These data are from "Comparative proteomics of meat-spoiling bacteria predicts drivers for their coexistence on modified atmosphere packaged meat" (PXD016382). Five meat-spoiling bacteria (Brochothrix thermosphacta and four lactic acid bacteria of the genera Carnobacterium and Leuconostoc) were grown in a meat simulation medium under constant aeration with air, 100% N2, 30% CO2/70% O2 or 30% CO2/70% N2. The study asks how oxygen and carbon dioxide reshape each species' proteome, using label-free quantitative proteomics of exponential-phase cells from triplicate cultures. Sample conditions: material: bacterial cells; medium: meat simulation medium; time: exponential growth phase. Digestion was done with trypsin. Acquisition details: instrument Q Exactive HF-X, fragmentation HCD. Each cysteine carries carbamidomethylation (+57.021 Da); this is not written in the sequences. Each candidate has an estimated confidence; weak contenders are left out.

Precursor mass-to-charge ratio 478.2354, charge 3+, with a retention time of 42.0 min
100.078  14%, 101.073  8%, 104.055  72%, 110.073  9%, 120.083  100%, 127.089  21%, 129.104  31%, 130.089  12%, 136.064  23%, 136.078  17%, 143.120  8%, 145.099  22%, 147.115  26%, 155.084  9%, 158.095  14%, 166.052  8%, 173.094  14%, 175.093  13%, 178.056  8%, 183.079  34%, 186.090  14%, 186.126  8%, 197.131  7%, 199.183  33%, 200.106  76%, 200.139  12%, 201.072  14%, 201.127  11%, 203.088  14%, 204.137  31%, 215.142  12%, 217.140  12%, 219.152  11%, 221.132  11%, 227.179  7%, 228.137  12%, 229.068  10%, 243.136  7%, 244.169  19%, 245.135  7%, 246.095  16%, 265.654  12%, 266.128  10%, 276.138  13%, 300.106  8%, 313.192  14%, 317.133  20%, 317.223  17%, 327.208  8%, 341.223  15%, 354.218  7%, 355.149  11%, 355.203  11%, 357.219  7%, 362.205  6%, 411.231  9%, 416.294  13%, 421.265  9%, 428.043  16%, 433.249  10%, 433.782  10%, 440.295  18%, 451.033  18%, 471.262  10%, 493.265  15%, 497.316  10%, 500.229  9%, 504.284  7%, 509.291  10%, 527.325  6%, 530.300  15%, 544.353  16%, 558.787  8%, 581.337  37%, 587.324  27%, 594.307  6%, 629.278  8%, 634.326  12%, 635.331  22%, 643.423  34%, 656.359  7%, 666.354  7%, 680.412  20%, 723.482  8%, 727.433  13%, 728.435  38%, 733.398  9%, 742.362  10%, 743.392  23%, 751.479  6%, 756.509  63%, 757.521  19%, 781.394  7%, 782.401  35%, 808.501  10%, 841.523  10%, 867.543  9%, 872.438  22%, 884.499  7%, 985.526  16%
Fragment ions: 101.073 (Q immonium); 104.055 (M immonium); 110.073 (H immonium); 120.083 (F immonium); 129.104 (y1-H2O); 130.089 (y1-NH3); 147.115 (y1); 229.068 (b2-NH3); 244.169 (y2); 246.095 (b2); 300.106 (b3-NH3); 317.133 (b3); 354.218 (y3-H2O); 355.203 (y3-NH3); 493.265 (y8++); 500.229 (int SFHQ); 509.291 (y4); 558.787 (y9++); 594.307 (y10++); 656.359 (y5); 743.392 (y6); 872.438 (y7); 985.526 (y8)
Likeliest peptide: MNAMLESFHQPK - 99%
Formula: C62H97N17O18S2 | Precursor mass error: +14.3 ppm | Cleavages seen: 9 of 11 | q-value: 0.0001 | Neutral mass: 1431.684 Da
Likely interfering peptide: AQLVQVIGK (2+), giving 200.106 (b2); 204.137 (y2); 313.192 (b3); 317.223 (y3); 416.294 (y4); 544.353 (y5); 643.423 (y6); 756.509 (y7)